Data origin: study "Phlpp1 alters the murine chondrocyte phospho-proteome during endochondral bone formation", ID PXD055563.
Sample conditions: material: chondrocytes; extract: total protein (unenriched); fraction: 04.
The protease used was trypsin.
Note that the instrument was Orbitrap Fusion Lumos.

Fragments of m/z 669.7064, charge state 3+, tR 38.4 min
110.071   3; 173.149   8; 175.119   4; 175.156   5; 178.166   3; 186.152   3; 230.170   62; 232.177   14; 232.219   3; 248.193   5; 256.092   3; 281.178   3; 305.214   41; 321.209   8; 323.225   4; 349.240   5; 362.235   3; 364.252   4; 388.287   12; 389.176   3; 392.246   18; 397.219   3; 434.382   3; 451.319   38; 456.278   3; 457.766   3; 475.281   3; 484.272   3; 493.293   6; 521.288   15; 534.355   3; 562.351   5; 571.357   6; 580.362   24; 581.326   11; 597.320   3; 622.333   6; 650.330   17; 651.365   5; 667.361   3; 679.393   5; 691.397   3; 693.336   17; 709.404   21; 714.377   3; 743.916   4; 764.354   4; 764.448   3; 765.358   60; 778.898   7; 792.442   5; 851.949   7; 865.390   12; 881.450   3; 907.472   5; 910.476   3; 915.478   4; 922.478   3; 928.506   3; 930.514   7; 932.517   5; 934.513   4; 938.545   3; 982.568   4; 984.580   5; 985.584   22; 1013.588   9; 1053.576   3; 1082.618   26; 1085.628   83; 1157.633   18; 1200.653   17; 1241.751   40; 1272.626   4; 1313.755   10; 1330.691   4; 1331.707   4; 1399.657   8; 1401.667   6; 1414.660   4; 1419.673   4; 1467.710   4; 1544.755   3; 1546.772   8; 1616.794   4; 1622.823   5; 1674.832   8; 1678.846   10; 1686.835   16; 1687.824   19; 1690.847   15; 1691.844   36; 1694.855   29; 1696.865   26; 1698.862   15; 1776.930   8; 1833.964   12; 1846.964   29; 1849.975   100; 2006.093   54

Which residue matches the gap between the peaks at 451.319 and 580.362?
The distance between the peaks is 129.043, which fits the residue mass of glutamate (E), 129.043.

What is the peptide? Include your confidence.
#1 [+304.2071]-SEEN[+0.9840]TK[+304.2071]EEK[+304.2071] 0.99

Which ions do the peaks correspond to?
- y1, 451.319
- y2, 580.362
- y3, 709.404
- y4^2+, 571.357
- y6^2+, 679.393
- y7^2+, 743.916
- b1, 392.246
- b2, 521.288
- b3, 650.330
- b4, 765.358
- b7^2+, 714.377
- b8^2+, 778.898
- y2-18, 562.351
- y3-18, 691.397
- a1, 364.252
- a2, 493.293
- a3, 622.333
- cleaved tag, 305.214

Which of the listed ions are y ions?
y1, y2, y3, y4, y6 and y7.